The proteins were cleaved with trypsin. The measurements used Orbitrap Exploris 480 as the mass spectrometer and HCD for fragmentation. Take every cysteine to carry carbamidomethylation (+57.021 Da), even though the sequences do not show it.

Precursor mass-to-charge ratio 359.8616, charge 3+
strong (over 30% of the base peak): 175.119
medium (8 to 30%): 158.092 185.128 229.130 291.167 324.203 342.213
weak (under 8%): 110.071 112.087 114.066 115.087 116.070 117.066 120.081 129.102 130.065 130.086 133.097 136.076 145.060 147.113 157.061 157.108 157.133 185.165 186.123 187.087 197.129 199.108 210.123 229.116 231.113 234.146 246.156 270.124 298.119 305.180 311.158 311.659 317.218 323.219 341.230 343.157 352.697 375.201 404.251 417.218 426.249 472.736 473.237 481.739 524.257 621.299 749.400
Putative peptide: SGAIKFDPSR [85%]
Mods: none
Monoisotopic mass: 1076.5615 Da
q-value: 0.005
Measured neutral mass: 1076.563 Da
Labelled peaks: 112.087 imm(R-NH3), 117.066 a2, 120.081 imm(F), 145.060 b2, 157.108 y1-H2O, 157.133 AI-CO internal, 158.092 y1-NH3, 175.119 y1, 185.128 AI internal, 375.201 y6^2+, 621.299 y5, 749.400 y6